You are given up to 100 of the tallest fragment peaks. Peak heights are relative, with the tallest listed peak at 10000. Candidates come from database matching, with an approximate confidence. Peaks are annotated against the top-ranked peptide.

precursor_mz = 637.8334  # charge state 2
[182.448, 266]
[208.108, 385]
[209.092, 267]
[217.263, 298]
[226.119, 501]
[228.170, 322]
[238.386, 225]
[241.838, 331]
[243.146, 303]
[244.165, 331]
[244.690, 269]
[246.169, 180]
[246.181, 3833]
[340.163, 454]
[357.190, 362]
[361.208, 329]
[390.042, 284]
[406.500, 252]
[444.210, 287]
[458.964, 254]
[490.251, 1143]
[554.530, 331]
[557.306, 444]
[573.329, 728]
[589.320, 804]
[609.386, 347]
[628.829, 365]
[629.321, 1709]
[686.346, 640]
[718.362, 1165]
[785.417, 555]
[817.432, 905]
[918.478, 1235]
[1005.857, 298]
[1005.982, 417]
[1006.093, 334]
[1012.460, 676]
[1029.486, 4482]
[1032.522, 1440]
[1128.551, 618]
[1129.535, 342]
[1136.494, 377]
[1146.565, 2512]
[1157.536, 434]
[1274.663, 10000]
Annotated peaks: {"246.18": "y2 +VK", "361.21": "y3 +D", "490.25": "y4 +E", "589.32": "y5 +V", "718.36": "y6 +E", "817.43": "y7 +V", "918.48": "y8 +T", "1032.52": "y9 +N", "1146.57": "y10 +N", "243.15": "b2 +KN", "357.19": "b3 +N", "557.31": "b5 +TV", "686.35": "b6 +E", "785.42": "b7 +V", "1029.49": "b9 +ED", "1128.55": "b10 +V", "228.17": "y2-H2O", "1129.54": "y10-NH3", "226.12": "b2-NH3", "340.16": "b3-NH3", "1012.46": "b9-NH3", "628.83": "prec-H2O^2+", "629.32": "prec-NH3^2+", "1274.66": "prec", "444.21": "int. NTVE"}
Assignment: KNNTVEVEDVK (99%)
Modifications: none | Molecular formula: C53H91N15O21 | Theoretical neutral mass: 1273.6514 Da | Mass error: +0.7 ppm | Bond coverage: 10 of 10 | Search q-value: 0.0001 | Source protein: RuvB-like protein 2 (RVB2, Q12464) | Measured neutral mass: 1273.652 Da

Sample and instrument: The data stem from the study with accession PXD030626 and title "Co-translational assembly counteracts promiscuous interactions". Species sampled: Saccharomyces cerevisiae. Conditions of this sample: material: affinity pull-down eluate. Cleaved with trypsin. Spectrometer: Orbitrap Fusion Lumos. Multiply charged fragments may be listed at their singly charged m/z, since the data were charge-deconvoluted.